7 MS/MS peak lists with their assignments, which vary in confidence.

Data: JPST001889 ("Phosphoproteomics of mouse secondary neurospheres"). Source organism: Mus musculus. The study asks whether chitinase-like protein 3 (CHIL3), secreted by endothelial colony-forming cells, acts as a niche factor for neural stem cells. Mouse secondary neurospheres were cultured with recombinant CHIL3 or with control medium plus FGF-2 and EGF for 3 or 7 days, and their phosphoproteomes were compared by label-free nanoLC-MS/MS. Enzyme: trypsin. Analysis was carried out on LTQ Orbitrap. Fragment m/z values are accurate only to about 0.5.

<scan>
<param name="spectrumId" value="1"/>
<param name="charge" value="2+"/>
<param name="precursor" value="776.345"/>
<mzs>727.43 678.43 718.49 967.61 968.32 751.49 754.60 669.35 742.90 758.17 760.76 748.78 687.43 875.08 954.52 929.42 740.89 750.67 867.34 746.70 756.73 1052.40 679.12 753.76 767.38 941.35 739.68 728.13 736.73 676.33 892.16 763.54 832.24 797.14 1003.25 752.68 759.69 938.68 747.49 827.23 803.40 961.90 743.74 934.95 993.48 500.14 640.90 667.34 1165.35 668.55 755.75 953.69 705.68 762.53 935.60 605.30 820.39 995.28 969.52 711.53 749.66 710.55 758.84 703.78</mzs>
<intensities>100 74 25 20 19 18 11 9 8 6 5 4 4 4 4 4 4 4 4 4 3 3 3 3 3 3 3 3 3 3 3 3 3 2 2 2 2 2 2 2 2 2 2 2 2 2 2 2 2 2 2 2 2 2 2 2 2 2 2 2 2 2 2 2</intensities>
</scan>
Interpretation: SLADIGKTVSS(ph)AS(ph)R
Confidence in the match: speculative
Not ruled out: SLADIGKTVS(ph)SAS(ph)R - speculative; SLADIGKTVS(ph)S(ph)ASR - speculative; SLADIGKT(ph)VS(ph)SASR - speculative
Peak annotations for the leading candidate: 500.14 is b5 | 727.43 is parent-H3PO4²⁺ | 1052.40 is y9

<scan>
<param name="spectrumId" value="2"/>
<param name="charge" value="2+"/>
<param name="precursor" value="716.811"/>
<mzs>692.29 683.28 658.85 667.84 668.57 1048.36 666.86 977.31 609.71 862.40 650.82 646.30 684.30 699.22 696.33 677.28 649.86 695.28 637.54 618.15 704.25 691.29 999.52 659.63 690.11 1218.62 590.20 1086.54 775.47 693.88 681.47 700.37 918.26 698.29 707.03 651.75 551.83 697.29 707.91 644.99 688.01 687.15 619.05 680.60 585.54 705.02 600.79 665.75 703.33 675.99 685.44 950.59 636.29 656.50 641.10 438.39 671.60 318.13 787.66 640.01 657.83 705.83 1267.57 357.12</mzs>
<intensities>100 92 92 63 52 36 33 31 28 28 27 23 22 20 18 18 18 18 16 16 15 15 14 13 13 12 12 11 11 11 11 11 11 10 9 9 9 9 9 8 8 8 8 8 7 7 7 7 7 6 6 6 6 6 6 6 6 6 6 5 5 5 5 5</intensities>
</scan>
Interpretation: TLGLADSGQRST(ph)M(ox)
Confidence in the match: fair
Not ruled out: TLGLADSGQRS(ph)TM(ox) - speculative
From protein: Plasma membrane ascorbate-dependent reductase CYBRD1 (Cybrd1, Q925G2)
Peak annotations for the leading candidate: 357.12 is a4 | 438.39 is b5-H2O | 585.54 is b12-H3PO4²⁺ | 590.20 is y4 | 600.79 is y11-H2O²⁺ | 609.71 is y11²⁺ | 667.84 is parent-H3PO4²⁺ | 677.28 is y6-H3PO4 | 775.47 is y6 | 862.40 is y7 | 950.59 is y9-H3PO4 | 977.31 is y8 | 999.52 is b10 | 1048.36 is y9 | 1086.54 is b11 | 1218.62 is y11 | 1267.57 is b12

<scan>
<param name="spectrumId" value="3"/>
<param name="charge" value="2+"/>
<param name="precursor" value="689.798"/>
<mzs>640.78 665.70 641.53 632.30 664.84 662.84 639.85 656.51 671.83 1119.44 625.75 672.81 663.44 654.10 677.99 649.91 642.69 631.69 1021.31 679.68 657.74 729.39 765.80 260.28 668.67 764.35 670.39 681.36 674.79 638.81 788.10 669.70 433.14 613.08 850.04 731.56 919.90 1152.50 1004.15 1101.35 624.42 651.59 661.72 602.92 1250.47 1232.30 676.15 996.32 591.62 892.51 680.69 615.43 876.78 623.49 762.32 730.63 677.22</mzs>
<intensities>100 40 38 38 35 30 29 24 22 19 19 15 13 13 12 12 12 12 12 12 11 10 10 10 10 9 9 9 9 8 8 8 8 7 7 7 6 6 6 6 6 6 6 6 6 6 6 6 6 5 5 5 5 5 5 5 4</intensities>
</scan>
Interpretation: KSS(ph)FSNSADDIK
Confidence in the match: speculative
Not ruled out: KSSFS(ph)NSADDIK - speculative; KS(ph)SFSNSADDIK - speculative; KSSFSNS(ph)ADDIK - speculative
From protein: Chromobox protein homolog 5 (Cbx5, Q61686)
Peak annotations for the leading candidate: 260.28 is y2 | 625.75 is y11²⁺ | 640.78 is parent-H3PO4²⁺ | 762.32 is y7 | 996.32 is y9 | 1021.31 is b10-H3PO4 | 1101.35 is b10-H2O | 1119.44 is b10 | 1152.50 is y11-H3PO4 | 1250.47 is y11

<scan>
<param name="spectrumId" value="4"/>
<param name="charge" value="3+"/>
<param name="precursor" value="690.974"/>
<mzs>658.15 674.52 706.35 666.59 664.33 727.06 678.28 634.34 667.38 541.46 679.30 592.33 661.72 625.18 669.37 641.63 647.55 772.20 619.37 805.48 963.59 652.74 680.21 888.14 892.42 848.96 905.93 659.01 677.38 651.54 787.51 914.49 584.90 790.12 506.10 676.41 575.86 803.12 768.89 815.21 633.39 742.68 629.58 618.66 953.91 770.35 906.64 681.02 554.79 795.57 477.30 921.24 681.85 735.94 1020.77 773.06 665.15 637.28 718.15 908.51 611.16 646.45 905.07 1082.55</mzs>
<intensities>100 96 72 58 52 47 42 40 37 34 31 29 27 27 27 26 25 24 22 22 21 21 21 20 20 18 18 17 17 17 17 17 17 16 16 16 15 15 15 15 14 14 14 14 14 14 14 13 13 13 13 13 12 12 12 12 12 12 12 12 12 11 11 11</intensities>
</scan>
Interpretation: S(ph)QRYSSVYGASVSDEDLK
Confidence in the match: speculative
Not ruled out: SQRYSS(ph)VYGASVSDEDLK - speculative; SQRYS(ph)SVYGASVSDEDLK - speculative
From protein: MICOS complex subunit Mic19 (Chchd3, Q9CRB9)
Peak annotations for the leading candidate: 477.30 is b8-H3PO4²⁺ | 541.46 is b10-H3PO4²⁺ | 554.79 is b9²⁺ | 584.90 is b11-H3PO4²⁺ | 592.33 is y11²⁺ | 619.37 is y5 | 658.15 is parent-H3PO4³⁺ | 674.52 is b12-H2O²⁺ | 678.28 is b13-H3PO4²⁺ | 706.35 is y6 | 727.06 is b13²⁺ | 805.48 is y7 | 848.96 is b15²⁺ | 892.42 is y8 | 906.64 is b16²⁺ | 963.59 is y9

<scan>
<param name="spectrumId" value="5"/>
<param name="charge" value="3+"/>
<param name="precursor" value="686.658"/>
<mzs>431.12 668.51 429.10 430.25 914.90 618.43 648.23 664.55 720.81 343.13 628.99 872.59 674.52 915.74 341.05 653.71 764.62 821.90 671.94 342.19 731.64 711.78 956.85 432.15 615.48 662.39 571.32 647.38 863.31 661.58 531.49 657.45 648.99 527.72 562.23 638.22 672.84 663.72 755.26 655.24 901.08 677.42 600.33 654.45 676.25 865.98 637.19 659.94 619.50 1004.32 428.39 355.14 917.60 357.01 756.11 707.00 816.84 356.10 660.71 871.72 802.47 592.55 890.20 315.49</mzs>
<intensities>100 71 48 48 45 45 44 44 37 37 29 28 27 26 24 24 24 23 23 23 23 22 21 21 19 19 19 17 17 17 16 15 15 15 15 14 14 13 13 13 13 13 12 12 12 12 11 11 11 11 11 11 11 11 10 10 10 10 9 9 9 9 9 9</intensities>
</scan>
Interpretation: TRPGSFQS(ph)LSDALSDTPAK
Confidence in the match: tentative
Not ruled out: TRPGS(ph)FQSLSDALSDTPAK - speculative; T(ph)RPGSFQSLSDALSDTPAK - speculative; TRPGSFQSLS(ph)DALSDTPAK - speculative
From protein: Spermatogenesis-defective protein 39 homolog (Vipas39, Q8BGQ1)
Peak annotations for the leading candidate: 355.14 is b3 | 527.72 is b9²⁺ | 571.32 is b10²⁺ | 600.33 is y6-H2O | 615.48 is b12-H3PO4²⁺ | 618.43 is y6 | 619.50 is y6 13C | 628.99 is b11²⁺ | 664.55 is b12²⁺ | 671.94 is b13-H3PO4²⁺ | 707.00 is y13²⁺ | 720.81 is b13²⁺ | 764.62 is b14²⁺ | 802.47 is y8 | 821.90 is b15²⁺ | 872.59 is b16²⁺ | 901.08 is y17²⁺ | 917.60 is y9

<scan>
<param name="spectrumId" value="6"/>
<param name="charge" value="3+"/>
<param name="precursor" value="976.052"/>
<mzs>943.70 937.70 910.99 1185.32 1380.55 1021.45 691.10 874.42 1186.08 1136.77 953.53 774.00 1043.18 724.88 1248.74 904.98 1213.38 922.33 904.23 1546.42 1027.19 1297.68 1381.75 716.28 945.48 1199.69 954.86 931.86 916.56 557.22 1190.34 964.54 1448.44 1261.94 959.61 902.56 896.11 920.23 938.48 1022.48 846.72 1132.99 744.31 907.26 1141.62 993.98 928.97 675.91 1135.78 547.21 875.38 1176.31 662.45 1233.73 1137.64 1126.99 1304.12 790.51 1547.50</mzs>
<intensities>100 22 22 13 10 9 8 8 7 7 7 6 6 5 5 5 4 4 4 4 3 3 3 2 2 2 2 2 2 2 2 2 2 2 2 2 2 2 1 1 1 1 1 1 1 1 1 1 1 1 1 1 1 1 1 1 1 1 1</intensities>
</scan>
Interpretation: M(ox)GQAGS(ph)TIS(ph)NSHAQPFDFPDDSQNAK
Confidence in the match: fair
Not ruled out: M(ox)GQAGS(ph)TISNS(ph)HAQPFDFPDDSQNAK - speculative; M(ox)GQAGST(ph)IS(ph)NSHAQPFDFPDDSQNAK - speculative
From protein: Gap junction alpha-1 protein (Gja1, P23242)
Peak annotations for the leading candidate: 691.10 is y12²⁺ | 724.88 is b14-H3PO4²⁺ | 744.31 is b8-H3PO4 | 874.42 is y8 | 875.38 is y8 13C | 904.23 is b17-H3PO4²⁺ | 943.70 is parent-H3PO4³⁺ | 953.53 is b17²⁺ | 1021.45 is y9 | 1022.48 is y9 13C | 1043.18 is y18²⁺ | 1185.32 is b22-H3PO4²⁺ | 1297.68 is y23²⁺ | 1380.55 is y12 | 1381.75 is y12 13C | 1546.42 is b14 | 1547.50 is b14 13C

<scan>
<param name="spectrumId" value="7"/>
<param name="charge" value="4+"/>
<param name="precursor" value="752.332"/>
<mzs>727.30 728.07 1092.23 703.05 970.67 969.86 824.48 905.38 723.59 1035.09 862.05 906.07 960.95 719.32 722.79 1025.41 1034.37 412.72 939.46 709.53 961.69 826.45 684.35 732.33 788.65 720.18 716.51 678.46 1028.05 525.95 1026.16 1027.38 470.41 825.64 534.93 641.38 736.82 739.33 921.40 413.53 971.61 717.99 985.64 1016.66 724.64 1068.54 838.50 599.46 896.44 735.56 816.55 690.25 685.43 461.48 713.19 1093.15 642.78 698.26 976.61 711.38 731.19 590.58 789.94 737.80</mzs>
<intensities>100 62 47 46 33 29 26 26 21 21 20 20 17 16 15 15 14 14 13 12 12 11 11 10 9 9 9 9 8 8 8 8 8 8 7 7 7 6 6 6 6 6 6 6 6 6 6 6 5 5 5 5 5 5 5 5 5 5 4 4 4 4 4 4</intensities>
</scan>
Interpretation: TAHNSEADLEESFNEHELEPSS(ph)PKTK
Confidence in the match: fair
Not ruled out: TAHNSEADLEESFNEHELEPS(ph)SPKTK - speculative; TAHNSEADLEESFNEHELEPSSPKT(ph)K - speculative
From protein: PHD finger protein 6 (Phf6, Q9D4J7)
Peak annotations for the leading candidate: 412.72 is y7²⁺ | 711.38 is b7 | 716.51 is b13²⁺ | 727.30 is y6 | 788.65 is y13²⁺ | 824.48 is y7 | 825.64 is y7 13C | 826.45 is b8 | 862.05 is y14²⁺ or y22³⁺ | 905.38 is y15²⁺ | 939.46 is b9 | 969.86 is y16²⁺ | 985.64 is y17-H3PO4²⁺ | 1034.37 is y17²⁺ | 1068.54 is b10 | 1092.23 is b19²⁺